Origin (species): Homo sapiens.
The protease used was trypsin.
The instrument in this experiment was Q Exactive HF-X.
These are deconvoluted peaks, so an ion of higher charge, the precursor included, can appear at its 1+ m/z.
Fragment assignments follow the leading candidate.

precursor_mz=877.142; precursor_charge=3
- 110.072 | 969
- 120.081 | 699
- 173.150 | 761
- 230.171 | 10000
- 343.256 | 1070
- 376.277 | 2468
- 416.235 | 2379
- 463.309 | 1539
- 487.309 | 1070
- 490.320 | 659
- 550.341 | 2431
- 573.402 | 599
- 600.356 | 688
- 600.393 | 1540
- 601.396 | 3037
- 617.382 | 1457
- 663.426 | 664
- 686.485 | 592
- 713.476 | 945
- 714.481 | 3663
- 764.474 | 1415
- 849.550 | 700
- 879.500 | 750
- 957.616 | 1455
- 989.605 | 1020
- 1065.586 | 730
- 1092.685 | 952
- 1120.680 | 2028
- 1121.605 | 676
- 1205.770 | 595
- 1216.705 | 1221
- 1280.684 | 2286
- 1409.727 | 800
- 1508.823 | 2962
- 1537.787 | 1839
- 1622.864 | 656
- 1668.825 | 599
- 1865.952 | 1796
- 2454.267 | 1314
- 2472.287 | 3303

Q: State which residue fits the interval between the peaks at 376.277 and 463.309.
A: The gap amounts to 87.032; the matching residue is serine (S) at residue mass 87.032.

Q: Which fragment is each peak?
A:
m/z 376.277: y1 +K[TMT6plex]
m/z 463.309: y2 +S
m/z 550.341: y3 +S
m/z 663.426: y4 +I
m/z 764.474: y5 +T
m/z 879.500: y6 +D
m/z 1121.605: y8 +NQ
m/z 416.235: b2 +[TMT6plex]-AD
m/z 600.356: b4 +LA
m/z 957.616: b5 +K[TMT6plex]
m/z 1120.680: b6 +Y
m/z 617.382: b7^2 +I
m/z 1508.823: b9 +C[Carbamidomethyl]D
m/z 1622.864: b10 +N
m/z 1865.952: b12 +QD
m/z 1092.685: a6
m/z 230.171: cleaved tag

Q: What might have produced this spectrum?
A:
  [TMT6plex]-ADLAK[TMT6plex]YIC[Carbamidomethyl]DNQDTISSK[TMT6plex] | high

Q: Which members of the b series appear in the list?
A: b2, b4, b5, b6, b7, b9, b10 and b12.